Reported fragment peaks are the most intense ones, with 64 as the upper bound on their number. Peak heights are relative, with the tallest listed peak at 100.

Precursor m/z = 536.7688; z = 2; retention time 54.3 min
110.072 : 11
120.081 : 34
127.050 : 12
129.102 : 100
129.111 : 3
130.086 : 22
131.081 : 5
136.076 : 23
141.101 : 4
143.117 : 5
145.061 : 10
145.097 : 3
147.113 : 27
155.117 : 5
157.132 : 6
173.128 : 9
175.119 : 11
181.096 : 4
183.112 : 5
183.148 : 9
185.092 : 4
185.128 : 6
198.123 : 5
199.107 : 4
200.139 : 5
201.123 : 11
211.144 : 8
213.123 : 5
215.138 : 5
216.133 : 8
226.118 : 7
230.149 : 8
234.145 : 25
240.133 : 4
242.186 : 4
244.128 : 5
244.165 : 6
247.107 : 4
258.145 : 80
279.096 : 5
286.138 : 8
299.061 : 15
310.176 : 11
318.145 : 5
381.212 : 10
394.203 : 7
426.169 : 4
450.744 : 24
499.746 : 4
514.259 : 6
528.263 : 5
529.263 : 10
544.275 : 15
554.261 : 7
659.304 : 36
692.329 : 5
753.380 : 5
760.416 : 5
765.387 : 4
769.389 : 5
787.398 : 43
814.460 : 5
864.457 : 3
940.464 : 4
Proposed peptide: [Carbamidomethyl]-DLKDYFSK (prob. 85%)
Modifications: carbamidomethylation on the N-terminus; Calculated mass: 1071.5237 Da; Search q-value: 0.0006; Protein match: Heterogeneous nuclear ribonucleoprotein D0 (HNRNPD, Q14103); Residues: 112-119; Protein's organism: Homo sapiens
Ion assignments: 147.113 [y1] | 234.145 [y2] | 381.212 [y3] | 544.275 [y4] | 659.304 [y5] | 787.398 [y6] | 394.203 [y6^2] | 450.744 [y7^2] | 286.138 [b2] | 529.263 [b4] | 692.329 [b5] | 129.102 [y1-H2O] | 130.086 [y1-NH3] | 216.133 [y2-H2O] | 769.389 [y6-H2O] | 145.061 [a1] | 258.145 [a2] | 242.186 [int. LK] | 244.128 [int. KD] | 279.096 [int. DY] | 426.169 [int. DYF] | 554.261 [int. KDYF] | 120.081 [imm(F)] | 136.076 [imm(Y)]

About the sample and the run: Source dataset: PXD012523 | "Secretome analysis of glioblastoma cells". Biological source: Homo sapiens. Sample conditions: strain: LN308 glioblastoma cell line; material: conditioned medium (secretome); medium: serum-free DMEM; extract: ethanol-precipitated proteins, tryptic digest. Proteins were digested with trypsin. Note that the data were acquired on Q Exactive with HCD fragmentation.